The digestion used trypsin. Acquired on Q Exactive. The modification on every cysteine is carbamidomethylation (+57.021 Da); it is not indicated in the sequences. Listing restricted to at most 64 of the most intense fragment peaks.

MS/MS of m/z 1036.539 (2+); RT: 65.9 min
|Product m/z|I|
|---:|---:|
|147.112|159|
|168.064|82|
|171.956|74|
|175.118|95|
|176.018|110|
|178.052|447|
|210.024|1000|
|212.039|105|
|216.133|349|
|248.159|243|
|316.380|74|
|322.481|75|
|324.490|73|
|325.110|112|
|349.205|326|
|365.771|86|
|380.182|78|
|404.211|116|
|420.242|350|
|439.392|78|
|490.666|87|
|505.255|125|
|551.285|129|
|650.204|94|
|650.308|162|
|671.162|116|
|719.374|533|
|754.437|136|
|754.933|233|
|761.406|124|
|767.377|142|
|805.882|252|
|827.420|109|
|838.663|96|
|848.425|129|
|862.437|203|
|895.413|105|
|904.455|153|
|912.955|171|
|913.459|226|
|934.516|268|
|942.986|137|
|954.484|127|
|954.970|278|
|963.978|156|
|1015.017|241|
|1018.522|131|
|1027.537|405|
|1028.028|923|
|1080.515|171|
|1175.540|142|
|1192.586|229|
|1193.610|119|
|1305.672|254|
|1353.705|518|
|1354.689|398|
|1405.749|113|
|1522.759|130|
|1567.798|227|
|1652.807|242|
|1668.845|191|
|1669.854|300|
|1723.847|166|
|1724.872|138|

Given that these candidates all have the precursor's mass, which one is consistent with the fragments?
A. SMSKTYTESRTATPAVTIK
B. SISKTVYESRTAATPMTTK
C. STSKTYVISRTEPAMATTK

Answer: C

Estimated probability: 99%
Ions assigned: y1 (147.112) | y2 (248.159) | y3 (349.205) | y4 (420.242) | y5 (551.285) | y7 (719.374) | y8 (848.425) | y11 (1192.586) | y12 (1305.672) | y14 (1567.798) | y15 (1668.845) | b4 (404.211) | b5 (505.255) | b7 (767.377) | b12 (1353.705) | b14²⁺ (761.406) | b15 (1652.807) | b16 (1723.847) | b16²⁺ (862.437) | b17²⁺ (912.955) | y11-NH3 (1175.540) | b6-H2O (650.308) | b17-NH3²⁺ (904.455) | b18-H2O²⁺ (954.484) | b18-NH3²⁺ (954.970) | parent-H2O²⁺ (1027.537) | parent-NH3²⁺ (1028.028) | internal-SK (216.133) | b17²⁺ M+1 (913.459) | y15 M+1 (1669.854)